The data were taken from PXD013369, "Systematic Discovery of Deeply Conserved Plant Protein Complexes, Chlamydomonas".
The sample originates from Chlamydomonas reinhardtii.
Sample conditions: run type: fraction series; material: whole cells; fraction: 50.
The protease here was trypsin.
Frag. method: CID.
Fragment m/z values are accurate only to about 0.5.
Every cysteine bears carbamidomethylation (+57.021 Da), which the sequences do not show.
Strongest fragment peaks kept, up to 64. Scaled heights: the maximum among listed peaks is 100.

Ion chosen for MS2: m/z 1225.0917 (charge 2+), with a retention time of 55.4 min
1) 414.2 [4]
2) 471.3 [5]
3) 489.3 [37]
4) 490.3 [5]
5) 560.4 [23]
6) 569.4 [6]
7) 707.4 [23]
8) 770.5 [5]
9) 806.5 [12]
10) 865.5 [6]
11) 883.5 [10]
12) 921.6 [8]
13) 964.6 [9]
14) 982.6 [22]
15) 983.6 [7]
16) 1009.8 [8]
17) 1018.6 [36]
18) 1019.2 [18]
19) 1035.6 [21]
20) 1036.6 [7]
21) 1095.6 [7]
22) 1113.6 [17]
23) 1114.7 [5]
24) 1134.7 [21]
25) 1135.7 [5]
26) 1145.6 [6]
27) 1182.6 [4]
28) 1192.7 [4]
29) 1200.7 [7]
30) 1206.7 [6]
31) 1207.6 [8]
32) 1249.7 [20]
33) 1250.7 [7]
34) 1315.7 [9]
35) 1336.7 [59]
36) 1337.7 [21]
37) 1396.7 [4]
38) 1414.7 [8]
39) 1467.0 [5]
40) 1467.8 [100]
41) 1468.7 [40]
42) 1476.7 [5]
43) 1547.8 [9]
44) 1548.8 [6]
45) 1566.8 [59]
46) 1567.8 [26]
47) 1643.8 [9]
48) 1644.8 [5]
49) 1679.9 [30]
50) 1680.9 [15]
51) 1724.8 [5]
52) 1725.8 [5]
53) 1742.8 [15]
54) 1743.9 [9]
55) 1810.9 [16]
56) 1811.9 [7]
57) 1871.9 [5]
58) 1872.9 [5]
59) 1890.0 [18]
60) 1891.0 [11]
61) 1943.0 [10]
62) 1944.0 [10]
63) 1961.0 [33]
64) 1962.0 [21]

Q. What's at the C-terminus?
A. Lysine (K)

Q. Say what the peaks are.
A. y5 = 489.3 | y6 = 560.4 | y7 = 707.4 | y8 = 806.5 | y9 = 921.6 | y10 = 1035.6 | y11 = 1134.7 | y12 = 1249.7 | y13 = 1336.7 | y14 = 1467.8 | y15 = 1566.8 | y16 = 1679.9 | y17 = 1810.9 | b5 = 414.2 | b8 = 770.5 | b9 = 883.5 | b10 = 982.6 | b11 = 1113.6 | b12 = 1200.7 | b13 = 1315.7 | b14 = 1414.7 | b16 = 1643.8 | b17 = 1742.8 | b18 = 1890.0 | b19 = 1961.0 | y5-H2O = 471.3 | b9-H2O = 865.5 | b10-H2O = 964.6 | b11-H2O = 1095.6 | b12-H2O = 1182.6 | b14-H2O = 1396.7 | b17-H2O = 1724.8 | b18-H2O = 1871.9 | b19-H2O = 1943.0 | y19 2+ or y10-NH3 = 1018.6 | y5 isotope = 490.3 | b10 isotope = 983.6 | y10 isotope = 1036.6 | b11 isotope = 1114.7 | y11 isotope = 1135.7 | y12 isotope = 1250.7 | y13 isotope = 1337.7 | y14 isotope = 1468.7 | y15 isotope = 1567.8 | b16 isotope = 1644.8 | y16 isotope = 1680.9 | b17 isotope = 1743.9 | y17 isotope = 1811.9 | b18 isotope = 1891.0 | b19 isotope = 1962.0

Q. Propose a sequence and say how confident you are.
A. SPSAAPQMLVMSDVNDVFAPTSGK, near certain, 99%

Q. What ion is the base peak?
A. The peak at m/z 1467.8 is the ion y14, which here means the last 14 residues (MSDVNDVFAPTSGK), charge 1+.

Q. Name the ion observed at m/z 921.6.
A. That's y9 at m/z 921.6, in other words the last 9 residues (DVFAPTSGK), charge 1+.